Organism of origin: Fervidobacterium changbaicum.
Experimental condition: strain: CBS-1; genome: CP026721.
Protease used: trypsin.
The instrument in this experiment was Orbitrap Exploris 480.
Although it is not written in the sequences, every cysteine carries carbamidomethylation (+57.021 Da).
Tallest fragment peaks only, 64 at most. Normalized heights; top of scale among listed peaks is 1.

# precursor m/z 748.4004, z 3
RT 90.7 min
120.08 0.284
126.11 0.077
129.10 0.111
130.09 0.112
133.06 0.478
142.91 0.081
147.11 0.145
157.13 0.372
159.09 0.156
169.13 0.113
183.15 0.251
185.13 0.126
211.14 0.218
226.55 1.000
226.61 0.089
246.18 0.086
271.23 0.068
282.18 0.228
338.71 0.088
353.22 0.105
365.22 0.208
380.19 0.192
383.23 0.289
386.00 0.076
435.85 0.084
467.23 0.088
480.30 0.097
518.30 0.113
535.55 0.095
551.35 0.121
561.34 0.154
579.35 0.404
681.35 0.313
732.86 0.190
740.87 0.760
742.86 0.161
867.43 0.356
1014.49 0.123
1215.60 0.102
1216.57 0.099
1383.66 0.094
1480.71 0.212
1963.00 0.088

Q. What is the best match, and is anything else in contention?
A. AIPLATPVPPANSFWYNSAVK 99%

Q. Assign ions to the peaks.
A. imm. F (120.08) | y1-H2O (129.10) | y1-NH3 (130.09) | y1 (147.11) | a2 (157.13) | imm. W (159.09) | int(IP-CO) (183.15) | b2 (185.13) | int(IP) (211.14) | y2 (246.18) | b3 (282.18) | int(VPPA) (365.22) | int(PPAN) (380.19) | int(PLAT) (383.23) | int(PPANS) (467.23) | y5 (518.30) | int(PLATPV) (579.35) | y6 (681.35) | y13++ (740.87) | y7 (867.43) | y8 (1014.49) | y10 (1215.60) | y12 (1383.66) | y13 (1480.71)